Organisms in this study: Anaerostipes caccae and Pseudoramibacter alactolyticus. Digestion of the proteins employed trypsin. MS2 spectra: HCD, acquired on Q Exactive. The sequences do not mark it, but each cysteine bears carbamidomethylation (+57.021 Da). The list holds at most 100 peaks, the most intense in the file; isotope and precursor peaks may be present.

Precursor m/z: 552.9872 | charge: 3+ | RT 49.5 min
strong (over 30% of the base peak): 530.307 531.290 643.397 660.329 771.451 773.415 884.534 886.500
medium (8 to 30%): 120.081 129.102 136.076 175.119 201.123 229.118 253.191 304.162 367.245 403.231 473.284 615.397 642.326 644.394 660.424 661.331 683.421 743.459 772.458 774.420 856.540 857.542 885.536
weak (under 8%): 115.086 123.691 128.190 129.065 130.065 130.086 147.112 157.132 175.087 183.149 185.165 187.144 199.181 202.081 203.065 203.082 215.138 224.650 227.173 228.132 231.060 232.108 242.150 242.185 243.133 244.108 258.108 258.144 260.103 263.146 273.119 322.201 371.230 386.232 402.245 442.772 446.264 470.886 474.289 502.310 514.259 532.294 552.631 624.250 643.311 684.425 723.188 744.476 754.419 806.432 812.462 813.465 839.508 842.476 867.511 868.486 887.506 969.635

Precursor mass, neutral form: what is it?
1655.940 Da. Working: subtract the proton mass 1.00728 from the m/z, then multiply by 3.

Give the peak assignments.
175.119	y(1) +R
304.162	y(2) +E
403.231	y(3) +V
531.290	y(4) +Q
660.329	y(5) +E
773.415	y(6) +I
886.500	y(7) +L
367.245	b(3) +RPI
530.307	b(4) +Y
643.397	b(5) +L
322.201	b(5)^2
771.451	b(6) +Q
386.232	b(6)^2
884.534	b(7) +L
442.772	b(7)^2
514.259	y(4)-NH3
642.326	y(5)-H2O
643.311	y(5)-NH3
868.486	y(7)-H2O
754.419	b(6)-NH3
867.511	b(7)-NH3
502.310	a(4)
615.397	a(5)
743.459	a(6)
856.540	a(7)
201.123	internal-VE-CO
215.138	internal-IE-CO
229.118	internal-VE
242.150	internal-LQ
243.133	internal-IE
258.108	internal-EQ
136.076	Imm-Y
532.294	y(4) isotope
661.331	y(5) isotope
772.458	b(6) isotope
774.420	y(6) isotope
857.542	a(7) isotope
885.536	b(7) isotope
887.506	y(7) isotope

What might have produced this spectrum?
RPIYLQLIEQVER
Chance of being right: 99%